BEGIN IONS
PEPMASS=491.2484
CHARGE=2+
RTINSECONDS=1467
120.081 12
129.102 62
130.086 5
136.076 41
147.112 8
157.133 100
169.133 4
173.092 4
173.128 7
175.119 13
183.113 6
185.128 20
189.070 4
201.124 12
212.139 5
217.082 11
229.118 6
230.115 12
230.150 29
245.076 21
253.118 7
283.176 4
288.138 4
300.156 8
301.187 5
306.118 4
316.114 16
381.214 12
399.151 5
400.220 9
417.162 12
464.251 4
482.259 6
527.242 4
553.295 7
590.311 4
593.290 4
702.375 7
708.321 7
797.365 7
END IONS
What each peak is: imm. Y = 136.076, a2 = 157.133, internal-AT = 173.092, b2 = 185.128, internal-LD-CO = 201.124, internal-TK-H2O = 212.139, internal-DE-CO = 217.082, internal-LD = 229.118, internal-TK = 230.150, internal-DE = 245.076, y2 = 253.118, internal-ATK-H2O = 283.176, b3 = 300.156, internal-ATK = 301.187, internal-DEA = 316.114, y3 = 381.214, internal-DEAT = 417.162, y4-H2O = 464.251, y4 = 482.259, y5 = 553.295, y7 = 797.365
First choice: ALDEATKYA
Probability: 99%
Mods: none
Formula: C43H68N10O16
Theoretical neutral mass: 980.4815 Da
Intensity explained: 65%
Backbone bonds with an ion: 6 of 8
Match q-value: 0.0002
Protein: Medium-chain specific acyl-CoA dehydrogenase, mitochondrial (Acadm, P45952)
Protein positions: 295-303
Observed mass: 980.482 Da
Cleavage: one end was not made by the enzyme

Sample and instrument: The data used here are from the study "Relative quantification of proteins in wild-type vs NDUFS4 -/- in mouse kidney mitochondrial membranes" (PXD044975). Biological source: Mus musculus. Recorded for this sample: material: kidney mitochondrial membranes; genotype: wild type; health: healthy; time: age 4-5 weeks. Cleavage enzyme: trypsin. Mass spectrometer Q Exactive HF, fragmentation HCD.